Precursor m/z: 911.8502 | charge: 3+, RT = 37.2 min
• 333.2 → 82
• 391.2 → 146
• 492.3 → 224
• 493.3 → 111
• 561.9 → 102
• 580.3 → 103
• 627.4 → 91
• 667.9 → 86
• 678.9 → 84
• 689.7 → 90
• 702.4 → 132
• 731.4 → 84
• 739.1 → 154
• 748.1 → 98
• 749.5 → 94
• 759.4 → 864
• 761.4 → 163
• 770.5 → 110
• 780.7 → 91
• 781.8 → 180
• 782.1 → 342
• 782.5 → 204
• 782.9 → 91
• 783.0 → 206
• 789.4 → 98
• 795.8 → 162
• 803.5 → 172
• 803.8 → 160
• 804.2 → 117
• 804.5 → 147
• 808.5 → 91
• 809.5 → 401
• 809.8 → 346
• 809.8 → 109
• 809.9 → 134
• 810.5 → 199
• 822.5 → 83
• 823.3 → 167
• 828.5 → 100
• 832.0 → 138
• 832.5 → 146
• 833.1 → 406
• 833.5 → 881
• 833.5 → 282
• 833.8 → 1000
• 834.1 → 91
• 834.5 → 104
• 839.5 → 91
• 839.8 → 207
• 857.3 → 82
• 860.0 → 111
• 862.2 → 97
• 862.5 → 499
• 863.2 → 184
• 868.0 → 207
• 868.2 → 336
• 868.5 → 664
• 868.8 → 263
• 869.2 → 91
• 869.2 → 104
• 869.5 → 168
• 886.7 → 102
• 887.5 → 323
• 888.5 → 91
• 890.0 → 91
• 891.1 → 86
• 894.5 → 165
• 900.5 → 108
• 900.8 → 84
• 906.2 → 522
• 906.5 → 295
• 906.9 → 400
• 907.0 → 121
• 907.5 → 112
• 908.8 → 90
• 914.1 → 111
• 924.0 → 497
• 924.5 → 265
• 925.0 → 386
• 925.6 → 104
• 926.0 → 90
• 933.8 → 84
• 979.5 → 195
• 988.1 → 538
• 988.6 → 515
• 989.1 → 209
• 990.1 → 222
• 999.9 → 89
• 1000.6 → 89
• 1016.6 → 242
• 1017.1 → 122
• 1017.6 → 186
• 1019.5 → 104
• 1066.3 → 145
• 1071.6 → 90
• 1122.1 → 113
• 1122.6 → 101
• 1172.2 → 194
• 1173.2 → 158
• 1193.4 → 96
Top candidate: QVAALPKGSRIEIEAVAIQGPLTTASL, probability 90%
Theoretical neutral mass: 2732.5436 Da
Matched intensity: 25%
Cleavages seen: 10 of 26
Protein match: 2-iminobutanoate/2-iminopropanoate deaminase (RIDA, P52758)
Taxon: Homo sapiens
Stretches of unproven order: Q1-P6, K7-A15, P21-L22, T24-S26
Annotated peaks: 391.2 y4, 492.3 y5, 702.4 y7, 759.4 y8, 887.5 y9, 1000.6 y10, 1071.6 y11, 580.3 b6, 782.5 b15++, 832.0 b16++, 924.0 b18++, 988.1 b19++, 1016.6 b20++, 1172.2 b23++, 868.5 b26+++, 906.2 precursor-H2O+++, 888.5 y9 isotope

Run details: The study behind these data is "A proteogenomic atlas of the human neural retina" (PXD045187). The analysed material came from Homo sapiens. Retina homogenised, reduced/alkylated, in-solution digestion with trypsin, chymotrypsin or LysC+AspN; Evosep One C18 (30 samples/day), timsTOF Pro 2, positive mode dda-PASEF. Experimental condition: material: neural retina; clinical group: healthy (no visual impairment). Enzyme used for proteolysis: chymotrypsin. Instrument: timsTOF Pro 2. Low-resolution MS/MS; allow 0.5 m/z on fragment masses.